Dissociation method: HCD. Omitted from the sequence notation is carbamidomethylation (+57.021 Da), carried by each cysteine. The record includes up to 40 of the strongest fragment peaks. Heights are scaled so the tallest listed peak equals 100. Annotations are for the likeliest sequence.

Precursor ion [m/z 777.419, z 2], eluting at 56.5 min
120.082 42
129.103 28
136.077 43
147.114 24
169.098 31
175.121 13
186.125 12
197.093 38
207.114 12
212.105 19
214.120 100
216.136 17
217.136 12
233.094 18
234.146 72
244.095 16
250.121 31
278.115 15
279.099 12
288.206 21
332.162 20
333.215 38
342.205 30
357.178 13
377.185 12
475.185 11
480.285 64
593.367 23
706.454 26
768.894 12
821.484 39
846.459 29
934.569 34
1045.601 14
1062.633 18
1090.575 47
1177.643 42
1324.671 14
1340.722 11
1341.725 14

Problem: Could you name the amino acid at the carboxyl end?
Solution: Lysine, written K.

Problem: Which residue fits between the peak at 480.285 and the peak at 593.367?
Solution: The separation is 113.082, consistent with leucine or isoleucine (L/I) at residue mass 113.084.

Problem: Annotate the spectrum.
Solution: F immonium 120.082, y1-H2O 129.103, Y immonium 136.077, y1 147.114, a2 186.125, b2-NH3 197.093, b2 214.120, y2-H2O 216.136, y2 234.146, internal DQ 244.095, internal NY-CO 250.121, internal NY 278.115, internal YD 279.099, y3 333.215, internal LDL 342.205, internal DQL 357.178, b3 377.185, b4-NH3 475.185, y4 480.285, y5 593.367, y6 706.454, y7 821.484, y8 934.569, y9-NH3 1045.601, y9 1062.633, y11 1340.722, y11 13C 1341.725

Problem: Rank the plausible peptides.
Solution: VNYDQLDLLFVSK (0.99)

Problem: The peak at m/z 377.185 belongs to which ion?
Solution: For m/z 377.185, the assignment is b3: the first 3 residues (VNY), charge 1+.

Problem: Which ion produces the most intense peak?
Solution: m/z 214.120 is labelled b2, which refers to the first 2 residues (VN), charge 1+.